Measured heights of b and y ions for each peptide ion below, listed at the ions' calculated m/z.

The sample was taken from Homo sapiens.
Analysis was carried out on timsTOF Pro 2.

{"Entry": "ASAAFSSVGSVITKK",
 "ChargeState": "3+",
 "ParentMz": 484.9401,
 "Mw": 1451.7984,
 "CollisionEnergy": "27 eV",
 "peaks": [[275.208, 40, "y2"], [376.255, 55, "y3"], [416.269, 42, "y8++"], [459.785, 46, "y9++"], [489.340, 38, "y4"], [503.301, 5, "y10++"], [576.835, 50, "y11++"], [588.408, 54, "y5"], [612.353, 88, "y12++"], [647.872, 100, "y13++"], [675.440, 31, "y6"], [691.388, 32, "y14++"], [721.352, 34, "b8"], [732.461, 51, "y7"], [831.530, 61, "y8"], [918.562, 82, "y9"], [1005.594, 45, "y10"], [1152.662, 5, "y11"]]}

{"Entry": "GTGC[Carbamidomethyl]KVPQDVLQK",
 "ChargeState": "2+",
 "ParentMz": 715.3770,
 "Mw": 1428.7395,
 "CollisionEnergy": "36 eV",
 "peaks": [[275.171, 39, "y2"], [388.255, 53, "y3"], [487.324, 45, "y4"], [504.223, 49, "b5"], [602.351, 23, "y5"], [603.292, 100, "b6"], [700.345, 35, "b7"], [730.409, 16, "y6"], [827.462, 63, "y7"], [828.403, 19, "b8"], [926.531, 13, "y8"], [943.430, 27, "b9"], [1042.499, 20, "b10"], [1155.583, 25, "b11"]]}

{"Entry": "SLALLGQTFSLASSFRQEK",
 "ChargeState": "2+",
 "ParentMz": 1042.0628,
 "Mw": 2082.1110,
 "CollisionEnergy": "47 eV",
 "peaks": [[272.160, 100, "b3"], [498.329, 73, "b5"], [881.448, 76, "y7"], [952.485, 37, "y8"], [1018.557, 60, "b10"], [1585.797, 64, "y14"]]}

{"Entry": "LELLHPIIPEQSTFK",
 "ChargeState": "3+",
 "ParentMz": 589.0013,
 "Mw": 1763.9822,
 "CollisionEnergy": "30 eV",
 "peaks": [[243.134, 43, "b2"], [352.211, 32, "b6++"], [356.218, 37, "b3"], [395.229, 29, "y3"], [408.753, 39, "b7++"], [418.711, 66, "y7++"], [465.295, 11, "b8++"], [469.302, 9, "b4"], [482.261, 20, "y4"], [513.821, 31, "b9++"], [580.322, 42, "y10++"], [606.361, 20, "b5"], [610.320, 47, "y5"], [642.372, 31, "b11++"], [648.851, 34, "y11++"], [703.414, 7, "b6"], [705.393, 24, "y12++"], [739.362, 35, "y6"], [761.935, 63, "y13++"], [816.498, 40, "b7"], [826.456, 57, "y14++"], [836.415, 100, "y7"], [929.582, 38, "b8"], [949.499, 21, "y8"], [1062.583, 9, "y9"], [1159.636, 28, "y10"], [1296.695, 12, "y11"]]}

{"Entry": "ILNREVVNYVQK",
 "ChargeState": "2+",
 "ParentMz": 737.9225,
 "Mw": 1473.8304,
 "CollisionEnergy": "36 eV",
 "peaks": [[275.171, 100, "y2"], [725.430, 54, "b6"], [750.414, 36, "y6"], [824.499, 29, "b7"], [938.542, 46, "b8"], [978.525, 85, "y8"], [1101.605, 42, "b9"], [1200.674, 51, "b10"], [1248.670, 6, "y10"], [1328.732, 37, "b11"]]}

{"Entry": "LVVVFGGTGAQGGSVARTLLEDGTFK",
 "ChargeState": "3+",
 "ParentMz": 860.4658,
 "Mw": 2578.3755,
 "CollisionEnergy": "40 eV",
 "peaks": [[213.160, 61, "b2"], [294.181, 21, "y2"], [312.228, 38, "b3"], [395.229, 32, "y3"], [411.297, 46, "b4"], [452.250, 33, "y4"], [558.365, 14, "b5"], [615.386, 33, "b6"], [696.320, 36, "y6"], [775.912, 54, "y15++"], [839.942, 44, "y16++"], [875.460, 39, "y17++"], [903.971, 70, "y18++"], [954.495, 50, "y19++"], [983.005, 35, "y20++"], [1011.516, 100, "y21++"], [1023.536, 23, "y9"], [1064.573, 41, "b22++"], [1085.050, 70, "y22++"], [1086.594, 26, "b12"], [1134.585, 47, "y23++"], [1184.119, 20, "y24++"]]}

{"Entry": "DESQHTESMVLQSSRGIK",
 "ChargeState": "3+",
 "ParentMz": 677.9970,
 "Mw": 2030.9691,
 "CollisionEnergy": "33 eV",
 "peaks": [[494.301, 85, "y9++"], [560.352, 100, "y5"], [647.383, 68, "y6"], [775.442, 76, "y7"], [786.912, 85, "y14++"], [827.317, 61, "b7"], [888.526, 65, "y8"], [894.457, 25, "y16++"], [1045.389, 44, "b9"], [1144.458, 61, "b10"], [1257.542, 64, "b11"]]}

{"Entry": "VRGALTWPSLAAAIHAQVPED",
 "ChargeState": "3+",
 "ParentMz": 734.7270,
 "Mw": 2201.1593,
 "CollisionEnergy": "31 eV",
 "peaks": [[360.140, 48, "y3"], [459.209, 21, "y4"], [541.311, 20, "b10++"], [576.830, 23, "b11++"], [598.367, 12, "b6"], [612.348, 19, "b12++"], [709.867, 25, "y14++"], [772.938, 15, "b15++"], [784.446, 15, "b7"], [808.457, 9, "b16++"], [872.486, 14, "b17++"], [908.447, 15, "y8"], [922.021, 100, "b18++"], [968.531, 7, "b9"], [979.484, 11, "y9"], [1035.068, 12, "b20++"], [1050.521, 16, "y10"], [1152.652, 13, "b11"], [1321.675, 12, "y13"], [1407.811, 8, "b14"]]}

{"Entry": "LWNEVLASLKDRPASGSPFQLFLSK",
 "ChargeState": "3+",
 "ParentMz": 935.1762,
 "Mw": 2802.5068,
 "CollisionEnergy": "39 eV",
 "peaks": [[543.256, 53, "b4"], [755.409, 14, "b6"], [797.441, 100, "b14++"], [840.957, 12, "b15++"], [912.984, 83, "b17++"], [913.478, 12, "b8"], [989.541, 44, "y18++"], [1026.562, 70, "b9"], [1066.593, 63, "y9"], [1081.602, 48, "y20++"], [1210.647, 74, "y11"], [1378.737, 82, "y13"]]}

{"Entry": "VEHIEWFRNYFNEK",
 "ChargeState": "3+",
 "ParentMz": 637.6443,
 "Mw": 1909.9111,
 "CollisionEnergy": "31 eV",
 "peaks": [[276.155, 40, "y2"], [366.177, 42, "b3"], [479.261, 21, "b4"], [485.741, 27, "y7++"], [537.267, 45, "y4"], [549.280, 47, "b8++"], [559.275, 43, "y8++"], [608.304, 30, "b5"], [652.315, 44, "y9++"], [687.833, 43, "b10++"], [700.330, 19, "y5"], [716.836, 60, "y10++"], [773.378, 42, "y11++"], [814.373, 15, "y6"], [818.389, 29, "b12++"], [841.907, 100, "y12++"], [906.429, 35, "y13++"], [970.474, 20, "y7"], [1117.542, 12, "y8"], [1432.664, 24, "y10"]]}

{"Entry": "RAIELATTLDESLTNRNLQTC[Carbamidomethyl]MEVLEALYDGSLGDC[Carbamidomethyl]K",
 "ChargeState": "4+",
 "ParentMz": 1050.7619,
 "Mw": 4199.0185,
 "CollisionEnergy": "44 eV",
 "peaks": [[307.143, 64, "y2"], [422.170, 47, "y3"], [479.192, 27, "y4"], [564.255, 71, "y10++"], [592.276, 30, "y5"], [650.841, 27, "b12++"], [654.393, 70, "b6"], [664.295, 49, "y12++"], [679.308, 12, "y6"], [736.329, 36, "y7"], [757.907, 41, "b14++"], [851.356, 71, "y8"], [856.489, 23, "b8"], [892.979, 39, "b16++"], [950.000, 16, "b17++"], [969.573, 22, "b9"], [1006.542, 45, "b18++"], [1014.420, 100, "y9"], [1070.572, 35, "b19++"], [1084.600, 39, "b10"], [1121.095, 68, "b20++"], [1127.504, 36, "y10"], [1198.541, 28, "y11"], [1201.111, 36, "b21++"], [1213.642, 24, "b11"], [1266.631, 57, "b22++"], [1327.583, 34, "y12"], [1331.152, 52, "b23++"], [1380.686, 37, "b24++"], [1413.758, 47, "b13"], [1440.667, 20, "y13"], [1501.750, 13, "b26++"], [1514.806, 13, "b14"], [1537.268, 37, "b27++"], [1539.736, 50, "y14"], [1593.810, 32, "b28++"]]}

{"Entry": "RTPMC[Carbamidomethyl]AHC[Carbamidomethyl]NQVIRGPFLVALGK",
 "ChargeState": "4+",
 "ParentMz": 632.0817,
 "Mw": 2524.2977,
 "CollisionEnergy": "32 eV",
 "peaks": [[204.134, 56, "y2"], [317.218, 60, "y3"], [388.255, 23, "y4"], [427.692, 100, "b7++"], [486.249, 44, "b4"], [507.707, 71, "b8++"], [600.408, 39, "y6"], [628.758, 68, "b10++"], [646.280, 35, "b5"], [678.292, 46, "b11++"], [699.435, 79, "y13++"], [717.317, 63, "b6"], [747.476, 49, "y7"], [756.456, 30, "y14++"], [812.885, 68, "b13++"], [836.472, 27, "y15++"], [844.529, 13, "y8"], [854.376, 28, "b7"], [901.551, 13, "y9"], [905.001, 20, "y16++"], [1020.535, 50, "y18++"], [1069.532, 17, "b18++"], [1105.051, 53, "b19++"]]}